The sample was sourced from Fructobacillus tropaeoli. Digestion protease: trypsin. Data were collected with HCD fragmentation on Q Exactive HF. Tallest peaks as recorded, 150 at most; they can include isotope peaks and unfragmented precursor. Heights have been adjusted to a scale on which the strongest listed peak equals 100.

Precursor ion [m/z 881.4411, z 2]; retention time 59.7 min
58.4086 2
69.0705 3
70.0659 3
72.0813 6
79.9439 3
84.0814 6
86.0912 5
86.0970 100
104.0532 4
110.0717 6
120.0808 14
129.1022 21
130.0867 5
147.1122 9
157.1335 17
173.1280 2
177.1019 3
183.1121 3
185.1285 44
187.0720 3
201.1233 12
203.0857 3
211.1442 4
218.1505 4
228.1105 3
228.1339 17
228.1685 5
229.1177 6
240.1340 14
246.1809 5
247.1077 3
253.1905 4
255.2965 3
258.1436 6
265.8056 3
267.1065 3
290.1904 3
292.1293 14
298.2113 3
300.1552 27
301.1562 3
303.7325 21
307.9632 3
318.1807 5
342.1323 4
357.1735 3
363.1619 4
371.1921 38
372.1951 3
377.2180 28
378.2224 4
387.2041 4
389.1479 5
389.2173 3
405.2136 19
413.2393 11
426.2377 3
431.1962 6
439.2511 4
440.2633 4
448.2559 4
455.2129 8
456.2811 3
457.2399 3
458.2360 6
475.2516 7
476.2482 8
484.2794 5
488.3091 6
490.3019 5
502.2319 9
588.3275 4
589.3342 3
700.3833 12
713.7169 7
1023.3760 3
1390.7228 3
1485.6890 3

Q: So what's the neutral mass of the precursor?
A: 1760.868 Da, i.e. (m/z − 1.00728) × 2.

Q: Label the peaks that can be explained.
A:
m/z 147.1122: y1
m/z 246.1809: y2
m/z 488.3091: y4
m/z 700.3833: y6
m/z 185.1285: b2
m/z 298.2113: b3
m/z 413.2393: b4
m/z 484.2794: b5
m/z 129.1022: y1-H2O
m/z 130.0867: y1-NH3
m/z 228.1685: y2-H2O
m/z 157.1335: a2
m/z 456.2811: a5
m/z 300.1552: int. AID
m/z 342.1323: int. PDE
m/z 371.1921: int. AIDA
m/z 431.1962: int. IDAM
m/z 455.2129: int. PDEI
m/z 70.0659: imm P
m/z 72.0813: imm V
m/z 84.0814: imm K-NH3
m/z 86.0970: imm L/I
m/z 104.0532: imm M
m/z 120.0808: imm F
m/z 301.1562: int. AID isotope
m/z 372.1951: int. AIDA isotope

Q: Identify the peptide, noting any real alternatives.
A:
* IAIDAMGGDFAPDEIVK [99%]

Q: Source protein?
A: Phosphate acyltransferase (plsX, A0A3F3HE58), residues 4 to 20.